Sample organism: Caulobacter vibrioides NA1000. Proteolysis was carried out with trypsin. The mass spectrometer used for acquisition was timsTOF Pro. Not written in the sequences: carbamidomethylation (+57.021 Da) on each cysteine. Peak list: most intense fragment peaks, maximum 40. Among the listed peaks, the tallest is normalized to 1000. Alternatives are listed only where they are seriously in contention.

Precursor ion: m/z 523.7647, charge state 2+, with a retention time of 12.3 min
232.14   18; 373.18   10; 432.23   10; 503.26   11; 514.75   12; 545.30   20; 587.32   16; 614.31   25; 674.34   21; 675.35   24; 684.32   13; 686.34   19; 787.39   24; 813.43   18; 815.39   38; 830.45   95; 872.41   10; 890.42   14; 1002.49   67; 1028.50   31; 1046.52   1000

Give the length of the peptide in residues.
It has 9 residues.

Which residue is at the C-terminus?
R, arginine.

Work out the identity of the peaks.
y2 = 232.14, b3 = 373.18, y4 = 432.23, precursor-H2O^2 = 514.75, y5 = 545.30, y6 = 674.34, b6 = 686.34, a7 = 787.39, y7-NH3 = 813.43, b7 = 815.39, y7 = 830.45, b8 = 872.41, precursor = 1046.52

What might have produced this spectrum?
  TDREIAEGR (0.99)

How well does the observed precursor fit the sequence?
From the calculated m/z, 523.7649, an error of -0.4 ppm follows.

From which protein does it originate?
Amidophosphoribosyltransferase (purF, A0A0H3C8U0), residues 478 to 486.

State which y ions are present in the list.
y2, y4, y5, y6 and y7.